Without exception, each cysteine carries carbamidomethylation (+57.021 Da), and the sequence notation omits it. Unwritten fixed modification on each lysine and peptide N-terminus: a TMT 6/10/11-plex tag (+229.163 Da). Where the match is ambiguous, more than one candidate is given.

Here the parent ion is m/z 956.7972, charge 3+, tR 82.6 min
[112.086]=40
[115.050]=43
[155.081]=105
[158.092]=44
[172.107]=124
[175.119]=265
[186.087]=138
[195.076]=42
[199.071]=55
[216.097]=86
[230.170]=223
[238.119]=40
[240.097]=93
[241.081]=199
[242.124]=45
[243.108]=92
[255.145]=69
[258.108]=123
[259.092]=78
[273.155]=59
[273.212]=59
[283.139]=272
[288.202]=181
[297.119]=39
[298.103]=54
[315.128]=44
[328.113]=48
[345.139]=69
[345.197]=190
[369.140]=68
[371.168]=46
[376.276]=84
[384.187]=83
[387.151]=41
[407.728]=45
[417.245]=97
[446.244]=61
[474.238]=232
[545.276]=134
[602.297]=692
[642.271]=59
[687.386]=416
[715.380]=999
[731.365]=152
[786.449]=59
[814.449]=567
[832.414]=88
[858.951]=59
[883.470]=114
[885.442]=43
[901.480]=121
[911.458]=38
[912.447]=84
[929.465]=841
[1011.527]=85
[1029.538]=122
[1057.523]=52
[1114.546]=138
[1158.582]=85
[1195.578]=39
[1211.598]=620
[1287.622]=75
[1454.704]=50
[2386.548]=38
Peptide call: DEAGIVSQEEQGGQPGQPTGQEELR
Confidence: near certain, 99%
Mods: only the fixed ones | Elemental formula: C115[13C]4H191N34[15N]O47 | Matched intensity: 90% | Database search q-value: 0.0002 | Organism: Homo sapiens | Precursor neutral mass: 2867.370 Da | Order taken from the database: Q11-Q14, G20-E22
Labelled peaks:
- 112.086: imm(R-NH3)
- 115.050: internal-GG
- 155.081: internal-PG
- 158.092: y(1)-NH3
- 175.119: y(1)
- 186.087: internal-QG
- 216.097: internal-SQ
- 230.170: whole tag
- 240.097: internal-QE-H2O
- 241.081: internal-EE-H2O
- 243.108: internal-QGG
- 258.108: internal-QE
- 259.092: internal-EE
- 283.139: internal-GQP
- 288.202: y(2)
- 297.119: internal-EQG-H2O
- 315.128: internal-EQG
- 345.139: internal-SQE
- 345.197: b(1)
- 369.140: internal-QEE-H2O
- 371.168: internal-QGGQ
- 384.187: internal-GQPT
- 387.151: internal-QEE
- 417.245: y(3)
- 446.244: a(2)
- 474.238: b(2)
- 545.276: b(3)
- 602.297: b(4)
- 642.271: internal-PTGQEE
- 687.386: a(5)
- 715.380: b(5)
- 731.365: y(6)
- 786.449: a(6)
- 814.449: b(6)
- 832.414: y(7)
- 883.470: b(7)-H2O
- 901.480: b(7)
- 911.458: y(8)-H2O
- 912.447: y(8)-NH3
- 929.465: y(8)
- 1011.527: b(8)-H2O
- 1029.538: b(8)
- 1057.523: y(9)
- 1114.546: y(10)
- 1158.582: b(9)
- 1211.598: y(11)
- 1287.622: b(10)
- 1454.704: b(12)-H2O

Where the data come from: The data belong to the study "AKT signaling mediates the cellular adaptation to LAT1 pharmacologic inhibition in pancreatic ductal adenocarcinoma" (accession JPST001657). The sample analysed here came from Homo sapiens. Proteins were digested with trypsin. Tandem mass spectra were obtained on Q Exactive.